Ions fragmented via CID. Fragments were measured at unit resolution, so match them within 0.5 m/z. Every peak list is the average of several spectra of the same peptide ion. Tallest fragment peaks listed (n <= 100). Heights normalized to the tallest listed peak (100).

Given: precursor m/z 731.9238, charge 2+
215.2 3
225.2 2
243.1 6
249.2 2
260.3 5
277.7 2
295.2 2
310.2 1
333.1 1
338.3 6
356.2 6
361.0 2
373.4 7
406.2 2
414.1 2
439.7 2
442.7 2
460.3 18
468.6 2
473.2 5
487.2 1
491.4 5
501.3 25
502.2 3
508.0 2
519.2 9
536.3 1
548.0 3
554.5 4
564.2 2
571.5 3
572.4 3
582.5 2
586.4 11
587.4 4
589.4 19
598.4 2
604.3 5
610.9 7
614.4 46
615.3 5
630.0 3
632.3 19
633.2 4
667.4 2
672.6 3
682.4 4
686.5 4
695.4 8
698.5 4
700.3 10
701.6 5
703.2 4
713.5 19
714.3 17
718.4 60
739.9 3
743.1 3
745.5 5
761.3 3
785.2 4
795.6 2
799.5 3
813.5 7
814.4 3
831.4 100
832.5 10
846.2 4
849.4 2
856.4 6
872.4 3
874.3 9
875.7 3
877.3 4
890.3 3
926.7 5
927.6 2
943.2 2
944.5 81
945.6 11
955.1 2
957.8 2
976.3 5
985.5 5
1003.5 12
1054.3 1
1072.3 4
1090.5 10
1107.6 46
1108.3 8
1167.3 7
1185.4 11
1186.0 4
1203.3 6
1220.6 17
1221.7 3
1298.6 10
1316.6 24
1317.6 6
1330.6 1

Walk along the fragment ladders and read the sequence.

The precursor m/z of 731.9238 at charge 2+ translates to a neutral mass of 1461.833 Da.

y-ion series, C-terminus onward, starting at 19.018 (water plus a proton):
y 460.3: +441.3 = residues not identified by this step
y 589.4: +129.1 = E
y 718.4: +129.0 = E
y 831.4: +113.0 = L/I
y 944.5: +113.1 = L/I
y 1107.6: +163.1 = Y
y 1220.6: +113.0 = L/I
Spacing between the final y ion and MH+: 242.2 = a gap that fits E + L/I, or K/Q + N (order open)

b ions: N-terminus first, starting mass one proton (1.007):
b 519.2: +518.2 = residues not identified by this step
b 632.3: +113.1 = L/I
b 745.5: +113.2 = L/I
b 874.3: +128.8 = E
b 1003.5: +129.2 = E
b 1090.5: +87.0 = S
b 1316.6: +226.1 = a gap that fits E + P, or L/I + L/I (order open)
What is left from the last b ion to MH+ less water: 128.2 = K/Q

Partial sequence: (242.2 Da)LYLLEES(226.1 Da)(K/Q). Leu and Ile weigh the same, so both are written L.

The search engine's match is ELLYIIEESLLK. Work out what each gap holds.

EL weighs 242.127, for the gap of 242.2.
LL weighs 226.168, for the gap of 226.1.
Its calculated mass is 1461.833 Da, and the precursor gives 1461.833.

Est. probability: 99%
Fragment matches:
y4+	460.3
y5+	589.4
y6+	718.4
y7+	831.4
y8+	944.5
y9+	1107.6
y10+	1220.6
b4+	519.2
b5+	632.3
b6+	745.5
b7+	874.3
b8+	1003.5
b9+	1090.5
b11+	1316.6
y6-H2O+	700.3
y7-H2O+	813.5
b4-H2O+	501.3
b5-H2O+	614.4
b7-H2O+	856.4
b8-H2O+	985.5
b11-H2O+	1298.6
a5+	604.3
b5+ M+1	633.2
y7+ M+1	832.5
y8+ M+1	945.6
y10+ M+1	1221.7
b11+ M+1	1317.6